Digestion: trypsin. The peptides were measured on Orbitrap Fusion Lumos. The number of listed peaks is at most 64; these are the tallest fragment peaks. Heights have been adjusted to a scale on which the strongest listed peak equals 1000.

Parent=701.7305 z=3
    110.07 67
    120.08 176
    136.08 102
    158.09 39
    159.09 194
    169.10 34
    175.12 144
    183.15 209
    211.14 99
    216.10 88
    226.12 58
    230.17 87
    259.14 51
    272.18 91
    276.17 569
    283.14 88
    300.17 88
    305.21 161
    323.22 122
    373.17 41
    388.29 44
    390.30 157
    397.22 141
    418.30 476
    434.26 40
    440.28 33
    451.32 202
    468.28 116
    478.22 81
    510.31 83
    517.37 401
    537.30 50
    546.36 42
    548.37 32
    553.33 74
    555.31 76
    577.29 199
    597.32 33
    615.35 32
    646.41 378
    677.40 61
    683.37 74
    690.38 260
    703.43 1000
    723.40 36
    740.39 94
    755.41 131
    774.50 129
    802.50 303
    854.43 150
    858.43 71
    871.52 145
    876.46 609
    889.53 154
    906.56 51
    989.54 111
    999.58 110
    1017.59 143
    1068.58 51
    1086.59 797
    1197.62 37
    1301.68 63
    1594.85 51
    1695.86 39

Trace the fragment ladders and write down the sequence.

The precursor ion (m/z 701.7305, charge 3+) has a neutral mass of 2102.170 Da.

Series: y; read from: C-terminus; start: water plus a proton (19.018):
y1 175.12: +156.10 = R
y2 276.17: +101.05 = T
y4 478.22: +202.05 = a gap, perhaps D + S
y5 577.29: +99.07 = V
y6 690.38: +113.09 = L/I
y7 876.46: +186.08 = W
y8 989.54: +113.08 = L/I
y9 1086.59: +97.05 = P
y11 1301.68: +215.09 = a gap, perhaps N + T, or Q + S
The gap from the last y ion to the whole peptide (MH+) is 801.50, which corresponds to a stretch of undetermined residues

b ladder (N-terminus first), start = proton (1.007):
b1 418.30: +417.29 = L/I with the terminal +304.21
b2 517.37: +99.07 = V
b3 646.41: +129.04 = E
b4 703.43: +57.02 = G
b5 802.50: +99.07 = V
b6 889.53: +87.03 = S
b7 1017.59: +128.06 = Q

From these steps alone: (tmtpro)-LVEGVSQPLWLV[gap 202.05]TR. Any L could be I.

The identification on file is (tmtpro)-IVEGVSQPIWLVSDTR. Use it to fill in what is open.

202.05 = SD (calculated 202.059)
Calculated mass 2102.170 Da; observed 2102.170 Da.

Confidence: near certain, 99%
Peak assignments:
y1: 175.12
y2: 276.17
y4: 478.22
y5: 577.29
y6: 690.38
y7: 876.46
y8: 989.54
y9: 1086.59
y11: 1301.68
b1: 418.30
b2: 517.37
b3: 646.41
b4: 703.43
b5: 802.50
b6: 889.53
b7: 1017.59
y1-NH3: 158.09
y2-NH3: 259.14
y9-H2O: 1068.58
y10-NH3: 1197.62
b6-H2O: 871.52
b7-H2O: 999.58
a1: 390.30
a5: 774.50
int(PI-CO): 183.15
int(PI): 211.14
int(SQ): 216.10
int(QP): 226.12
int(IW-CO): 272.18
int(IW): 300.17
int(PIW): 397.22
int(PIWL): 510.31
immonium W: 159.09
tag ion: 305.21